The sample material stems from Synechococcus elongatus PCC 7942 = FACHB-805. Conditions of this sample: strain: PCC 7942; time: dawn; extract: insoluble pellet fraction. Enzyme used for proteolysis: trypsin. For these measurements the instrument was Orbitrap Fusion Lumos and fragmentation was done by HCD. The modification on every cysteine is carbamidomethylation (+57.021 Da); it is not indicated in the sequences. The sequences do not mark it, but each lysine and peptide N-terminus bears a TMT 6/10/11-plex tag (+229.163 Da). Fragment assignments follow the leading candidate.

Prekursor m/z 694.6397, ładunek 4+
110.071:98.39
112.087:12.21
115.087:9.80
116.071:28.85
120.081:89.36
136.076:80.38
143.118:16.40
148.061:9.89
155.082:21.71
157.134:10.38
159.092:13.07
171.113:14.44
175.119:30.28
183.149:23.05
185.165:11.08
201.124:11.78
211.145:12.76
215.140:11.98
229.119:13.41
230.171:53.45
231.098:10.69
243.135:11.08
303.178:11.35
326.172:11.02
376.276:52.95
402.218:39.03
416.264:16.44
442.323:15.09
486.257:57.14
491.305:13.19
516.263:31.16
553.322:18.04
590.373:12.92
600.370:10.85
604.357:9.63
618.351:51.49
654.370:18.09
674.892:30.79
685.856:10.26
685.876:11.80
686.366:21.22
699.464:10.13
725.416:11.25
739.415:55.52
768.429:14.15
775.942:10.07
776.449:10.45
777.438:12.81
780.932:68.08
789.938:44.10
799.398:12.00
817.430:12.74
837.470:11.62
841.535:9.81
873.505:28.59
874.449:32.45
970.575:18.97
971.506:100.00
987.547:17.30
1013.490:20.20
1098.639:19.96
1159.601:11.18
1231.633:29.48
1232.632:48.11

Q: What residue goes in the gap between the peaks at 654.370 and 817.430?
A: The gap amounts to 163.060; the matching residue is tyrosine (Y) at residue mass 163.063.

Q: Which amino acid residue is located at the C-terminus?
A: R = arginine.

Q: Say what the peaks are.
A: {"y1 +R": 175.119, "y2 +Q": 303.178, "y3 +L": 416.264, "y4 +H": 553.322, "y5 +T": 654.370, "y6 +Y": 817.430, "y7 +G": 874.449, "y8 +P": 971.506, "y8++": 486.257, "b2 +VL": 442.323, "b6": 841.535, "b7 +E": 970.575, "b8 +Q": 1098.639, "b9++ +H": 618.351, "b10++ +L": 674.892, "b11++ +E": 739.415, "b12++ +T": 789.938, "b12-H2O++": 780.932, "b13-H2O++": 837.470, "internal-PG": 155.082, "internal-IP-CO": 183.149, "internal-LS": 201.124, "internal-IP": 211.145, "internal-TL": 215.140, "internal-ET": 231.098, "internal-LE": 243.135, "imm. H": 110.071, "imm. R-NH3": 112.087, "imm. Y": 136.076, "cleaved tag": 230.171}

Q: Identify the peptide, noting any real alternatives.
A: VLLSQAEQHLETLIPGYTHLQR
Probability: 99%
Probably co-isolated: GDNPWVDK, 2+, precursor 694.88. Ions: y1 376.276, b2 402.218, y2 491.305, b3 516.263, y3 590.373, y4 776.449, b5 799.398, y5 873.505, y6 987.547, b7 1013.490